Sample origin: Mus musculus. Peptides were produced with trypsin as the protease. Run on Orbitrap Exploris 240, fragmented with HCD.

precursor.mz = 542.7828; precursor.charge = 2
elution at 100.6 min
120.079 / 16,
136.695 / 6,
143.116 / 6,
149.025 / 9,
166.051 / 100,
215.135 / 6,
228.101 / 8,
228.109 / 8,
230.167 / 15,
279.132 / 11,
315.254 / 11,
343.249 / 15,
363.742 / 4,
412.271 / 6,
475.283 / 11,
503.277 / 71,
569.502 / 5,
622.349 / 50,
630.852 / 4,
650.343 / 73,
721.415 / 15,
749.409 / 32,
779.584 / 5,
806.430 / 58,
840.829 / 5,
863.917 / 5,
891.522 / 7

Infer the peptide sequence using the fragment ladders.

Since the precursor at m/z 542.7828 has charge 2+, its neutral mass is 1083.551 Da.

Series: b; read from: N-terminus; start: a proton (1.007):
b1 343.249: +342.242 = L/I with the terminal +229.16
b2 503.277: +160.028 = C(+57.02)
b3 650.343: +147.066 = F
b4 749.409: +99.066 = V
b5 806.430: +57.021 = G
Delta (MH+ - H2O - last b): 260.12 = a gap consistent with L/I + M(+15.99), or P + Y

These singly charged ions give only part of the sequence: (+229.16)-LC(+57.02)FVG<260.12>. Each L may be isoleucine.

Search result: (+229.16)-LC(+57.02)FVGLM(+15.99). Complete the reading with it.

260.12 = LM(+15.99) (calculated 260.119)
Total: 1083.566 Da calculated, 1083.551 Da from the precursor.

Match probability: 99%
Fragment ions: {"166.051": "y(1)", "279.132": "y(2)", "343.249": "b(1)", "503.277": "b(2)", "650.343": "b(3)", "749.409": "b(4)", "806.430": "b(5)", "215.135": "y(2)-CH4SO", "315.254": "a(1)", "475.283": "a(2)", "622.349": "a(3)", "721.415": "a(4)", "120.079": "F immonium", "230.167": "tag ion"}